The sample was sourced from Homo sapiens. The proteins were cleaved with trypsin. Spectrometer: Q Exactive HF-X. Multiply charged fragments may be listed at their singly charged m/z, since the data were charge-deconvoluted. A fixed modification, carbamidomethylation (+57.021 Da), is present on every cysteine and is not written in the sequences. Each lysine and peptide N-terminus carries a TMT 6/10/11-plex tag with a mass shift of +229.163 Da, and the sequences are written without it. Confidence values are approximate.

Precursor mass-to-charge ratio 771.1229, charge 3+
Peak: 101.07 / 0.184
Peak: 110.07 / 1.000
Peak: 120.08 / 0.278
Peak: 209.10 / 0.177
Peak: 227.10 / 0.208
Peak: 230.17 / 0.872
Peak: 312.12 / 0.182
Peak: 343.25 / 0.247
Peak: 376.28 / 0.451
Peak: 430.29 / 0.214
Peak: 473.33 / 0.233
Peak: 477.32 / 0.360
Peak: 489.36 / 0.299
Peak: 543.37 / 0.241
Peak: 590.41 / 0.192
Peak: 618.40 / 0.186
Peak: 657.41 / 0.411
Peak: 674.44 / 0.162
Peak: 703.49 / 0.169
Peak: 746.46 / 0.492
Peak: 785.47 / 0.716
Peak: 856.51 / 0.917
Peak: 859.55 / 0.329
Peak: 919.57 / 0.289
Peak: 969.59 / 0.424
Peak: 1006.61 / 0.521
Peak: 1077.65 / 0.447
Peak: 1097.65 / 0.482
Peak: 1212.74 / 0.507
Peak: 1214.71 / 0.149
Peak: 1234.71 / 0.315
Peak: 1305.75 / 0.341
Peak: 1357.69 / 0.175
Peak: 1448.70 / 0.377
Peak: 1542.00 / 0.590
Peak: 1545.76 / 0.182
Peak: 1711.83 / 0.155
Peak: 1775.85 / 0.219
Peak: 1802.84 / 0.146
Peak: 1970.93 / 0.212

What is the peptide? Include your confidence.
ISINQALQHAFIQEKI, probability 0.99

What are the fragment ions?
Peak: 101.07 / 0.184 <immonium Q>
Peak: 110.07 / 1.000 <immonium H>
Peak: 120.08 / 0.278 <immonium F>
Peak: 209.10 / 0.177 <int(HA)>
Peak: 227.10 / 0.208 <?>
Peak: 230.17 / 0.872 <tag ion>
Peak: 312.12 / 0.182 <?>
Peak: 343.25 / 0.247 <b(1)>
Peak: 376.28 / 0.451 <?>
Peak: 430.29 / 0.214 <b(2)>
Peak: 473.33 / 0.233 <?>
Peak: 477.32 / 0.360 <?>
Peak: 489.36 / 0.299 <y(2)>
Peak: 543.37 / 0.241 <b(3)>
Peak: 590.41 / 0.192 <?>
Peak: 618.40 / 0.186 <y(3)>
Peak: 657.41 / 0.411 <b(4)>
Peak: 674.44 / 0.162 <?>
Peak: 703.49 / 0.169 <?>
Peak: 746.46 / 0.492 <y(4)>
Peak: 785.47 / 0.716 <b(5)>
Peak: 856.51 / 0.917 <b(6)>
Peak: 859.55 / 0.329 <y(5)>
Peak: 919.57 / 0.289 <?>
Peak: 969.59 / 0.424 <b(7)>
Peak: 1006.61 / 0.521 <y(6)>
Peak: 1077.65 / 0.447 <y(7)>
Peak: 1097.65 / 0.482 <b(8)>
Peak: 1212.74 / 0.507 <?>
Peak: 1214.71 / 0.149 <y(8)>
Peak: 1234.71 / 0.315 <b(9)>
Peak: 1305.75 / 0.341 <b(10)>
Peak: 1357.69 / 0.175 <?>
Peak: 1448.70 / 0.377 <?>
Peak: 1542.00 / 0.590 <?>
Peak: 1545.76 / 0.182 <?>
Peak: 1711.83 / 0.155 <?>
Peak: 1775.85 / 0.219 <?>
Peak: 1802.84 / 0.146 <?>
Peak: 1970.93 / 0.212 <?>

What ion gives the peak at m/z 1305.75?
m/z 1305.75, ion b(10), the first 10 residues (ISINQALQHA), charge 1+.

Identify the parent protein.
Serine/threonine-protein kinase PRP4 homolog (PRP4K, Q13523), residues 992 to 1007.

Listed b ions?
b1, b2, b3, b4, b5, b6, b7, b8, b9 and b10.

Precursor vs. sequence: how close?
Compared with the calculated m/z (771.1228), the error amounts to +0.1 ppm.